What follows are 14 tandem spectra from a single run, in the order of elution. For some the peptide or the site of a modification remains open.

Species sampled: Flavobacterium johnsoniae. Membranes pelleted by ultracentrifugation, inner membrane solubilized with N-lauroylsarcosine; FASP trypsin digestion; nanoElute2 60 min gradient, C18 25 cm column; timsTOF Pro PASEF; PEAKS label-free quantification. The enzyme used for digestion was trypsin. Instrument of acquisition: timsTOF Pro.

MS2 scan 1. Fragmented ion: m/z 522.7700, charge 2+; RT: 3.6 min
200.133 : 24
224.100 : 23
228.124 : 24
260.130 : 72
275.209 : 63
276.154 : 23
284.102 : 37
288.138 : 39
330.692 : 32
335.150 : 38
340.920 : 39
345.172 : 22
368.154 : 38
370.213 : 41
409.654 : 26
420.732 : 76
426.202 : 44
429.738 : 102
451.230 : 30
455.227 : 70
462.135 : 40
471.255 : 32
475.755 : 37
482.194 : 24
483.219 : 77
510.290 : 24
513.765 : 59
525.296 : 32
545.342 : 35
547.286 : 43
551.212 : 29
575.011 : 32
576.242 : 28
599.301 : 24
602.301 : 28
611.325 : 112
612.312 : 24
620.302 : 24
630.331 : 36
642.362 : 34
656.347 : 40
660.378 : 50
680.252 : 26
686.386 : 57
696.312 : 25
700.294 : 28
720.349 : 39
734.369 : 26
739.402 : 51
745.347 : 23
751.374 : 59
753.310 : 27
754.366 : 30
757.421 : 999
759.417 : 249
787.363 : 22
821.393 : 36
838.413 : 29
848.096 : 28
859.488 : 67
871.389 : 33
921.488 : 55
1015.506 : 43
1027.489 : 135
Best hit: DATPN(+0.98)GNVKK (confidence 0.98)
Mass error: +0.7 ppm
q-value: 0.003
Stretches of unproven order: D1-A2, G6-V8
Interpreted peaks: 275.21: y(2)+; 330.69: y(6)++; 420.73: y(8)-H2O++; 429.74: y(8)++; 482.19: b(5)-H2O+; 483.22: internal PN(+0.98)GNV; 513.77: precursor-H2O++; 545.34: y(5)+; 660.38: y(6)+; 753.31: b(8)-NH3+; 757.42: y(7)+

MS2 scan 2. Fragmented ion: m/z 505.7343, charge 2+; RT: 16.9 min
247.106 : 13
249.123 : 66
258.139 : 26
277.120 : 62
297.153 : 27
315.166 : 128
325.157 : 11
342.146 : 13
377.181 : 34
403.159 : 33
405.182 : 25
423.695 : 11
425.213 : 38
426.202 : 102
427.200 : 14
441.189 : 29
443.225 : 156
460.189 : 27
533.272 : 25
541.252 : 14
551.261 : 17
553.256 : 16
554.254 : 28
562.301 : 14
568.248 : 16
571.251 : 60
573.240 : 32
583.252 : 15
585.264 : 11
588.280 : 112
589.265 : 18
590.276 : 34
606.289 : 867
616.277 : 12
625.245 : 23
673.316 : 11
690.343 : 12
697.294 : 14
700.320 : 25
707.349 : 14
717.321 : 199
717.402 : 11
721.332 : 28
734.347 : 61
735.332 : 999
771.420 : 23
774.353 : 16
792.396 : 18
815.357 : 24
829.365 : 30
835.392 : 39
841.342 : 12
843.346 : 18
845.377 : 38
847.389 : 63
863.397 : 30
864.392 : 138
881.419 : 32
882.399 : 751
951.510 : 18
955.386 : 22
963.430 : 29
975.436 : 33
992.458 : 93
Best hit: GAFEYQGQ(-17.03)K (confidence 0.70) / something unlisted (confidence 0.30)
Interpreted peaks: 249.12: internal FE-CO; 277.12: internal FE; 315.17: y(3)+; 377.18: a(4)+; 405.18: b(4)+; 425.21: y(4)-H2O+; 426.20: y(4)-NH3+; 443.23: y(4)+; 589.27: y(5)-NH3+; 606.29: y(5)+; 717.32: y(6)-H2O+; 735.33: y(6)+; 864.39: y(7)-H2O+; 882.40: y(7)+

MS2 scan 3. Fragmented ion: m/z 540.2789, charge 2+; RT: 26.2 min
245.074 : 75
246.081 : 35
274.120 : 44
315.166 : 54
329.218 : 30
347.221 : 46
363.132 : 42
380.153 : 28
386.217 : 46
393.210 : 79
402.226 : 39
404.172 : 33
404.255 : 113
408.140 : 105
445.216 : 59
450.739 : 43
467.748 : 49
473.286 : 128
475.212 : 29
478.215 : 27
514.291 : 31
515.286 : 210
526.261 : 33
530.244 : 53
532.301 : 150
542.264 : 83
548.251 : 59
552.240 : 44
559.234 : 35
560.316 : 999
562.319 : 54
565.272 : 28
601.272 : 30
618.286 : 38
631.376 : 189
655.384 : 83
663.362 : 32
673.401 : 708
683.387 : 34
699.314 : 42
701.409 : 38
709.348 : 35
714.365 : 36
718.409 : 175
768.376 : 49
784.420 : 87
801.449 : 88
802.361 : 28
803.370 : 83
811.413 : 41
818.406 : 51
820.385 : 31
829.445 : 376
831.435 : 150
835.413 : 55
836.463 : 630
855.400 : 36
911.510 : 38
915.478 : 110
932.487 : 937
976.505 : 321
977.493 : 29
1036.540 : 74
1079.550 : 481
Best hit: FMT(-18.01)SVQGSIK (confidence 0.90)
Mass error: -4.5 ppm
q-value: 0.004
Stretches of unproven order: G7-K10
Interpreted peaks: 315.17: internal SVQ; 329.22: y(3)-H2O+; 404.26: y(4)+; 514.29: y(5)-H2O+; 515.29: y(5)-NH3+; 530.24: b(5)-H2O+; 532.30: y(5)+; 548.25: b(5)+; 631.38: y(6)+; 718.41: y(7)+; 784.42: y(8)-NH3+; 801.45: y(8)+; 802.36: b(8)-H2O+; 915.48: y(9)-NH3+; 932.49: y(9)+; 1079.55: precursor+

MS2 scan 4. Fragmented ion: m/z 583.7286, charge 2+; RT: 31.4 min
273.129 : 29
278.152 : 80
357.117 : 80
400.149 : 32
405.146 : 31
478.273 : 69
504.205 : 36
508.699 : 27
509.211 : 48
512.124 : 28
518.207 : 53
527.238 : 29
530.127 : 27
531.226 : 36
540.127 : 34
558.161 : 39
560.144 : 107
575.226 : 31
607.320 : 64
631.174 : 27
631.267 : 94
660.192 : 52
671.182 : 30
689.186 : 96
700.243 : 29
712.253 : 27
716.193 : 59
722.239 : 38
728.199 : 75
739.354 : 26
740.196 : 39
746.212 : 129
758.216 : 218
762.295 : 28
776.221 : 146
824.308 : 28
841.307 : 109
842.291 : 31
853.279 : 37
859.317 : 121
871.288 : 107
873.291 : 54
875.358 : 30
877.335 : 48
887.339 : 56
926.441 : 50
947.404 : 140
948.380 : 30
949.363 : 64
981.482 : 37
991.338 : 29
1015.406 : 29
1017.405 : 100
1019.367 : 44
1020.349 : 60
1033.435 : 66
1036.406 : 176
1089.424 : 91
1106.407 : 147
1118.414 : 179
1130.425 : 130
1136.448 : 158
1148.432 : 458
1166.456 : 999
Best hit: MSADMESIMK + an aluminium ion in place of three protons (+23.958 Da) (site open) (confidence 0.90)
Interpreted peaks: 278.15: y(2)+; 478.27: y(4)+; 509.21: y(9)-H2O++; 518.21: y(9)++; 560.14: b(5)+; 607.32: y(5)+; 671.18: b(6)-H2O+; 689.19: b(6)+; 758.22: b(7)-H2O+; 776.22: b(7)+; 859.32: y(7)-H2O+; 871.29: b(8)-H2O+; 877.34: y(7)+; 948.38: y(8)+; 1017.41: y(9)-H2O+; 1020.35: b(9)+; 1166.46: precursor+

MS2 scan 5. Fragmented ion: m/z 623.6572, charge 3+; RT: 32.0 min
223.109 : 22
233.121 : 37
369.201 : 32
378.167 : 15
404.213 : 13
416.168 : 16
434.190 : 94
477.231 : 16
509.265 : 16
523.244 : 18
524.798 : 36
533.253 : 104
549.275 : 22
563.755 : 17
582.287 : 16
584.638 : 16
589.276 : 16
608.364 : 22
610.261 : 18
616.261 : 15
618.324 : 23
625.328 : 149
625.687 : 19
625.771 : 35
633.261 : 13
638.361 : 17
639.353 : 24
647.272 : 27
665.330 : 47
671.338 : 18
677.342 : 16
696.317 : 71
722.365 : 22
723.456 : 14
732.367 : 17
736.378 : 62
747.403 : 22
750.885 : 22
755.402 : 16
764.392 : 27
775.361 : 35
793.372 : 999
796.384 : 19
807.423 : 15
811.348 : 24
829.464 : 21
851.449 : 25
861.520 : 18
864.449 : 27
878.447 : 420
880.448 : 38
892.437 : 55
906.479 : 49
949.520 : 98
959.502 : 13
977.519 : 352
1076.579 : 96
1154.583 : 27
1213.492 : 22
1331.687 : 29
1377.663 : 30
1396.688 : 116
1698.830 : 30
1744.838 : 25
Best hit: AAINAHSVNVVPYVN(+0.98)GDK (confidence 0.80) / something unlisted (confidence 0.20)
Interpreted peaks: 378.17: internal YVN(+0.98); 434.19: y(4)+; 533.25: y(5)+; 665.33: b(7)+; 696.32: y(6)+; 764.39: b(8)+; 775.36: y(7)-H2O+; 793.37: y(7)+; 878.45: b(9)+; 892.44: y(8)+; 949.52: a(10)+; 959.50: b(10)-H2O+; 977.52: b(10)+; 1076.58: b(11)+

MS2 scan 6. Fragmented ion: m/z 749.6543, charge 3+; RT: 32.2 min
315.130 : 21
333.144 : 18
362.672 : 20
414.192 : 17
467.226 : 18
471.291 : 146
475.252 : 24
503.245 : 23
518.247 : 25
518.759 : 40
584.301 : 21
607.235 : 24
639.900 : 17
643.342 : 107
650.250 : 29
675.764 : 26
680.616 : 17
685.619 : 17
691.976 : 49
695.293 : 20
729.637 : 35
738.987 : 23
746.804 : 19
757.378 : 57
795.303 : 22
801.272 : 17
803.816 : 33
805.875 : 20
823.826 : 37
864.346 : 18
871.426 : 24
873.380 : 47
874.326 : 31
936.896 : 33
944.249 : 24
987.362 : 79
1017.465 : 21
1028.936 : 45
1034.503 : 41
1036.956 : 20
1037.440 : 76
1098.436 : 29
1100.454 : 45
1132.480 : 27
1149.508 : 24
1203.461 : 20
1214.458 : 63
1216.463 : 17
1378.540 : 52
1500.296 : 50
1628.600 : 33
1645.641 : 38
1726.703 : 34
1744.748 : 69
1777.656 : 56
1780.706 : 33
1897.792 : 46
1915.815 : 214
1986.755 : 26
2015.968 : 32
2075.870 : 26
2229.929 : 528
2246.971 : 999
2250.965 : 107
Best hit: SSGTGIVNTDIDYNNGDPNIK and an iron(III) ion in place of three protons (+52.911 Da), position not fixed by the fragments (confidence 0.90)
Interpreted peaks: 315.13: b(4)-H2O+; 333.14: b(4)+; 471.29: y(4)+; 475.25: a(6)+; 503.25: b(6)+; 584.30: b(7)-H2O+; 643.34: y(6)+; 757.38: y(7)+; 864.35: y(15)-NH3++; 871.43: y(8)+; 1017.47: y(9)-NH3+; 1034.50: y(9)+; 1036.96: y(19)++; 1098.44: b(11)+; 1132.48: y(10)-NH3+; 1149.51: y(10)+; 1628.60: y(14)-NH3+; 1645.64: y(14)+; 1726.70: y(15)-H2O+; 1897.79: y(17)-NH3+

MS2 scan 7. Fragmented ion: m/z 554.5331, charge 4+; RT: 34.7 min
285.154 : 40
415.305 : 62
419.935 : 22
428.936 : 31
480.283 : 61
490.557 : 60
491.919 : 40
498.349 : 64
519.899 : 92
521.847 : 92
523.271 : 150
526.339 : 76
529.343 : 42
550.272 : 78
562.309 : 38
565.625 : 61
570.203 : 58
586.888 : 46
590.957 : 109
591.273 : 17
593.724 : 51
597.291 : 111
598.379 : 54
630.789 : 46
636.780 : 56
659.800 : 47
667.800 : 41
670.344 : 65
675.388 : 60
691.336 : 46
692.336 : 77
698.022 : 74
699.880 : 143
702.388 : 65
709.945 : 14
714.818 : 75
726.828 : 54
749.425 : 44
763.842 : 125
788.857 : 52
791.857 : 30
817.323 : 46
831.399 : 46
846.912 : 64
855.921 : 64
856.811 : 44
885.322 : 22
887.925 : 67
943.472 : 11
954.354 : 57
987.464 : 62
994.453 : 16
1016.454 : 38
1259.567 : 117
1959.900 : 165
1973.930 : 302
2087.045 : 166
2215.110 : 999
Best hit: not identified

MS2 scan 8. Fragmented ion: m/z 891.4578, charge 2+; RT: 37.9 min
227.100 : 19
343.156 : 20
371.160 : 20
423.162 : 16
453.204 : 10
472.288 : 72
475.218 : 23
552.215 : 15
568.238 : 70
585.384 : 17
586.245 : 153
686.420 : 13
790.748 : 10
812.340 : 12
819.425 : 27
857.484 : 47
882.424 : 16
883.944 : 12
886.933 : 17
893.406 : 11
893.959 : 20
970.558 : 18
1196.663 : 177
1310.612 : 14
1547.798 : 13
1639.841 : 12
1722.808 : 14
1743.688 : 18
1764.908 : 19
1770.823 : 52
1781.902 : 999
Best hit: SGPESQPEIGNTLPLSR (confidence 0.90)
Mass error: +3.1 ppm
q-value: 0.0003
Stretches of unproven order: S1-G2, P3-E4, S5-Q6, P7-E8, G10-N11, T12-L13, P14-R17
Interpreted peaks: 371.16: b(4)+; 472.29: y(4)+; 568.24: b(6)-H2O+; 586.25: b(6)+; 686.42: y(6)+; 812.34: b(8)+; 819.43: y(15)++; 857.48: y(8)+; 970.56: y(9)+; 1196.66: y(11)+; 1310.61: b(13)+; 1781.90: precursor+

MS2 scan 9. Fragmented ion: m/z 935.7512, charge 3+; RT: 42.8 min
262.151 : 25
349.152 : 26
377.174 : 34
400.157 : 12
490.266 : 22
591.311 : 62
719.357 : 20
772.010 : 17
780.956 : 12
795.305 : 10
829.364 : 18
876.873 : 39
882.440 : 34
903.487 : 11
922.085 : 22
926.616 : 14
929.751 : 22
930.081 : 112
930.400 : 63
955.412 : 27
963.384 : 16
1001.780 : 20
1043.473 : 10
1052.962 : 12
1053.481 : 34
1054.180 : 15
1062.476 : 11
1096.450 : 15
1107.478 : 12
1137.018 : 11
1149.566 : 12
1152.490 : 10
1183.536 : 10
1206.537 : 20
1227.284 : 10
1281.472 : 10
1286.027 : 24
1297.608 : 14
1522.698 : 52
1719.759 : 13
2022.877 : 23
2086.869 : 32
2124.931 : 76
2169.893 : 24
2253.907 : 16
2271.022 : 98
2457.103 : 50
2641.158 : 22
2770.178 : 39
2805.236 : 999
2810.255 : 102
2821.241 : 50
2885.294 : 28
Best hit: YANWFTLHN(+0.98)FNNNDGNYQTIDSR (confidence 0.45) / YANWFTLHNFNNN(+0.98)DGNYQTIDSR (confidence 0.25) / YANWFTLHNFNN(+0.98)NDGNYQTIDSR (confidence 0.10) / YANWFTLHNFN(+0.98)NNDGNYQTIDSR (confidence 0.10)
The doubt is over which residue is modified.
Interpreted peaks, assuming the first: 262.15: y(2)+; 349.15: b(3)+; 377.17: y(3)+; 490.27: y(4)+; 591.31: y(5)+; 719.36: y(6)+; 829.36: y(14)++; 876.87: b(14)++; 882.44: y(7)+; 929.75: precursor-H2O+++; 930.08: precursor-NH3+++; 955.41: y(16)++; 1053.48: y(9)+; 1062.48: y(18)++; 1206.54: b(20)-NH3++; 2022.88: y(17)+; 2086.87: b(17)+; 2271.02: y(19)+; 2457.10: y(20)+; 2805.24: precursor+

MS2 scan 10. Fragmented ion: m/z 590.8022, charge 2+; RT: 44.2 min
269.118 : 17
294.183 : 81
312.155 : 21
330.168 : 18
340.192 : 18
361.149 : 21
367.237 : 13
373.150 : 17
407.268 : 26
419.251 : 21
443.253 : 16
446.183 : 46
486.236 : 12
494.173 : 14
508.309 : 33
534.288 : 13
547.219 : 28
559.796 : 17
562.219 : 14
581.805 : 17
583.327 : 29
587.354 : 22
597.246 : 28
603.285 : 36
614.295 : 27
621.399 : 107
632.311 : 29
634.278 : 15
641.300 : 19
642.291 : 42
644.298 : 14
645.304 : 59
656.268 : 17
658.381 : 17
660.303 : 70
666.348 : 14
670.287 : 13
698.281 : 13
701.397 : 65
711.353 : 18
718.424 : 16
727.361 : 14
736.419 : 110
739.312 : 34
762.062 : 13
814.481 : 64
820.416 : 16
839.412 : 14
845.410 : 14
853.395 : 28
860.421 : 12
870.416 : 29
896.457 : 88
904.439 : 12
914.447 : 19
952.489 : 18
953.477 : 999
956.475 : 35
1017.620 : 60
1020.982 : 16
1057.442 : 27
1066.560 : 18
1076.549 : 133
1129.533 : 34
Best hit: NIGC(+57.02)N(+0.98)LTIKF (confidence 0.99)
Mass error: -5.0 ppm
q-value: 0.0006
Stretches of unproven order: K9-F10
Interpreted peaks: 294.18: y(2)+; 312.16: internal N(+0.98)LT-H2O; 330.17: internal N(+0.98)LT; 407.27: y(3)+; 443.25: internal N(+0.98)LTI; 508.31: y(4)+; 581.81: precursor-H2O++; 621.40: y(5)+; 656.27: b(6)-NH3+; 718.42: y(6)-H2O+; 736.42: y(6)+; 870.42: b(8)-NH3+; 896.46: y(7)+; 953.48: y(8)+; 1066.56: y(9)+

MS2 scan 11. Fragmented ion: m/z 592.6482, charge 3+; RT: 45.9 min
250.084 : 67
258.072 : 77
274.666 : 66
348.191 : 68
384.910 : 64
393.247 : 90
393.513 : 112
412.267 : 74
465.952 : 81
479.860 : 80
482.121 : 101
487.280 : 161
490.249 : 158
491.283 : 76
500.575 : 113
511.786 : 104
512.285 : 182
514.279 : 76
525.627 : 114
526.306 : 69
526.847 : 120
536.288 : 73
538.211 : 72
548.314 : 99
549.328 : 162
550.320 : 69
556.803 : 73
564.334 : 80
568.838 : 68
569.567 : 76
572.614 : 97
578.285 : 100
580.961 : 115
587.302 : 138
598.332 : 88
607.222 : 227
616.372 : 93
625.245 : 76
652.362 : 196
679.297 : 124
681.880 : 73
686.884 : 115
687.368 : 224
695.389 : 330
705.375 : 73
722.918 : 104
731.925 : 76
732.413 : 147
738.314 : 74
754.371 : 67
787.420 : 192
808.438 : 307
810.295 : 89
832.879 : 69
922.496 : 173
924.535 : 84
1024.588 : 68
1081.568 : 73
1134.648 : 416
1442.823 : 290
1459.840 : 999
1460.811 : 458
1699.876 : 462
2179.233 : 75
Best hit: SDNPDLLVNIFTK(+57.02)SR (confidence 0.40) / something unlisted (confidence 0.60)
Interpreted peaks: 274.67: y(4)++; 348.19: y(5)++; 487.28: y(12)+++; 548.31: y(4)+; 625.25: b(6)-NH3+; 652.36: internal PDLLVN; 681.88: y(11)++; 695.39: y(5)+; 922.50: y(7)+; 1081.57: b(10)+; 1134.65: y(9)+; 1442.82: y(12)-NH3+; 1459.84: y(12)+

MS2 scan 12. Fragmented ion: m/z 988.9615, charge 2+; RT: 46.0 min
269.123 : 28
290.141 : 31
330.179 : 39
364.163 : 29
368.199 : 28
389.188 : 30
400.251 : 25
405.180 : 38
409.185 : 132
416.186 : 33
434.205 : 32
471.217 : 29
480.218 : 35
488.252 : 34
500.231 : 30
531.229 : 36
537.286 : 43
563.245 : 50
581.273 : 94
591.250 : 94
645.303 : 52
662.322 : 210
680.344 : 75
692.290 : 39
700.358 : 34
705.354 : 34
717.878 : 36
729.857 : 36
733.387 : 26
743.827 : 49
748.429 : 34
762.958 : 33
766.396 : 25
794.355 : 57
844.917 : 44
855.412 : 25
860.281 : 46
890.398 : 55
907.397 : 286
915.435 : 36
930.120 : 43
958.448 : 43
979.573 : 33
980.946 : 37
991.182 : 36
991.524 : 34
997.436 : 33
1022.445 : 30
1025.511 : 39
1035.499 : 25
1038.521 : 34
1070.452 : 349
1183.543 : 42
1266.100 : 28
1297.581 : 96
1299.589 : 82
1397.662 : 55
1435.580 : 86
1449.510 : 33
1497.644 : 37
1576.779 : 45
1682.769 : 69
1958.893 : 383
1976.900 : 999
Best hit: FFNATVNLYNTTWN(+0.98)DR (confidence 0.98)
Mass error: +1.0 ppm
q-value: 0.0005
Stretches of unproven order: N10-T11, D15-R16
Interpreted peaks: 290.14: y(2)+; 405.18: y(3)+; 409.19: b(3)+; 434.21: internal FNAT; 480.22: b(4)+; 581.27: b(5)+; 591.25: y(4)+; 662.32: b(6)-H2O+; 680.34: b(6)+; 692.29: y(5)+; 907.40: y(7)+; 915.44: y(15)++; 1070.45: y(8)+; 1183.54: y(9)+; 1297.58: y(10)+; 1682.77: y(14)+; 1976.90: precursor+

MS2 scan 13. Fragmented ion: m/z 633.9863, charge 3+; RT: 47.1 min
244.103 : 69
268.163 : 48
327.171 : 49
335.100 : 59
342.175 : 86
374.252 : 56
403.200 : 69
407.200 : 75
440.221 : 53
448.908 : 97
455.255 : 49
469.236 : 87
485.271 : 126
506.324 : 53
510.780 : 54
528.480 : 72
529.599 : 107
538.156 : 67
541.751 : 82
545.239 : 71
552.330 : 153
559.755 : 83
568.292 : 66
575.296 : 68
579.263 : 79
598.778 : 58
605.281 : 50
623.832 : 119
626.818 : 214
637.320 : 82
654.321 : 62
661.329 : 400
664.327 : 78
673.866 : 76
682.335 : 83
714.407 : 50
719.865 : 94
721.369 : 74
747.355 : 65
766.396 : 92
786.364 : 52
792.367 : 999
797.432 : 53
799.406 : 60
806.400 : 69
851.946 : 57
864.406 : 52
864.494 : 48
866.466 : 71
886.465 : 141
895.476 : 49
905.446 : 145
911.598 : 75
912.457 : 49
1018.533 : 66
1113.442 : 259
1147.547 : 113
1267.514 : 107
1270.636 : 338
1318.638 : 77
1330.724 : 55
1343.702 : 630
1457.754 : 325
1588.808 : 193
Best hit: EALENPVELLMN(+0.98)GDAKR (confidence 0.95)
Mass error: -1.9 ppm
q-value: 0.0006
Stretches of unproven order: E1-L3, V7-E8, N12-D14, A15-R17
Interpreted peaks: 374.25: y(3)+; 529.60: y(14)+++; 623.83: y(11)++; 654.32: b(6)+; 661.33: y(6)+; 792.37: y(7)+; 864.41: b(8)-H2O+; 905.45: y(8)+; 1018.53: y(9)+; 1343.70: y(12)+; 1457.75: y(13)+

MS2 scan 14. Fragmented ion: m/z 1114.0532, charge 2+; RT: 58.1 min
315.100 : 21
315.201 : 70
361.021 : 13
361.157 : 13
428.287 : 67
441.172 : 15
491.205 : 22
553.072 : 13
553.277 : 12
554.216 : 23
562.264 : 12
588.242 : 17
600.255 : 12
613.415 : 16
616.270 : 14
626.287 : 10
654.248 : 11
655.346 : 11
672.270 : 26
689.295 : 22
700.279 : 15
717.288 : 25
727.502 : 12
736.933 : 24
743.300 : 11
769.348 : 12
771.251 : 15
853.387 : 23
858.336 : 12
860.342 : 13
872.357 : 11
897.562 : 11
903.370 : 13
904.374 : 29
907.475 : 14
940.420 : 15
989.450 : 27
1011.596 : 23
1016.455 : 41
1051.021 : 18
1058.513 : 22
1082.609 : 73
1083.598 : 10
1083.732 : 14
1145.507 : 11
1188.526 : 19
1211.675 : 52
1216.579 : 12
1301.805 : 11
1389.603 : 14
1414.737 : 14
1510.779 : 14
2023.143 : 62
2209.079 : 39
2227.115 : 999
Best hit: YGGYFEWLEAN(+0.98)GNIALLPAK (confidence 0.40) / YGGYFEWLEAN(+0.98)GNLALLPAK (confidence 0.40) / YGGYFEWLEANGN(+0.98)IALLPAK (confidence 0.05) / something unlisted (confidence 0.15)
Interpreted peaks, assuming the first: 315.20: y(3)+; 428.29: y(4)+; 441.17: b(4)+; 588.24: b(5)+; 689.30: a(6)+; 717.29: b(6)+; 903.37: b(7)+; 1011.60: y(10)+; 1016.46: b(8)+; 1082.61: y(11)+; 1145.51: b(9)+; 1211.68: y(12)+; 2227.12: precursor+